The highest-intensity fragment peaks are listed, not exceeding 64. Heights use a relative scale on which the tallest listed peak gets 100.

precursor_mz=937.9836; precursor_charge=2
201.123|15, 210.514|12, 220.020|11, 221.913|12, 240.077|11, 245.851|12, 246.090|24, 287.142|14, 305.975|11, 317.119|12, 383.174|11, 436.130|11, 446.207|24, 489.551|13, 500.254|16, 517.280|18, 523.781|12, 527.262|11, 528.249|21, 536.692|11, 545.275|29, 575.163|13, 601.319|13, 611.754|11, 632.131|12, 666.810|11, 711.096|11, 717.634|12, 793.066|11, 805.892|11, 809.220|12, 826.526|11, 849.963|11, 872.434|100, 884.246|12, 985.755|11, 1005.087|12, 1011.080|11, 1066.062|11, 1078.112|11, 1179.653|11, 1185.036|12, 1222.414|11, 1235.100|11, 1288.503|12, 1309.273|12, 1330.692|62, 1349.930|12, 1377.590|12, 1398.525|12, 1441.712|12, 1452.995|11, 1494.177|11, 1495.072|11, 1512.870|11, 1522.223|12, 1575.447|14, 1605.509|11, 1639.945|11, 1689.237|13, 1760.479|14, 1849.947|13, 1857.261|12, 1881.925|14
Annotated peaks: 601.319 -> y5, 872.434 -> y8 +PSS, 1330.692 -> y12, 201.123 -> b2 +SL, 446.207 -> b4 +MN, 545.275 -> b5 +V, 527.262 -> b5-H2O, 528.249 -> b5-NH3, 517.280 -> a5
Hits:
#1 SLMNVPFTIPSSPDLEK (0.90)
Monoisotopic mass: 1873.9496 Da; Error: +1.7 ppm; Matched intensity: 31%; Backbone bonds with an ion: 5 of 16; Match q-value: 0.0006; From protein: Phosphoserine aminotransferase (CHLRE_07g331550v5, A8IH03); Taxon: Chlamydomonas reinhardtii; Measured neutral mass: 1873.953 Da

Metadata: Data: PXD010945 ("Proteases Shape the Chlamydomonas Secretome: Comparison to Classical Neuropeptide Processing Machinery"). The sample material stems from Chlamydomonas reinhardtii. Soluble secretome of mating Chlamydomonas reinhardtii gametes (plus and minus mixed) was analysed to find proteases and cleaved extracellular matrix proteins such as pherophorins. Proteins were fractionated by SDS-PAGE gel slices and identified by LC-MS/MS. Runs are replicate secretome preparations without a comparison between conditions. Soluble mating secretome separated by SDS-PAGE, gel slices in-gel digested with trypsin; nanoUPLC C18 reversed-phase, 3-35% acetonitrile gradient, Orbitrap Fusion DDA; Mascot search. The sample: material: soluble secretome of mating gametes; extract: SDS-PAGE gel slice, tryptic digest. Proteins were cut into peptides with trypsin. MS used: Orbitrap Fusion.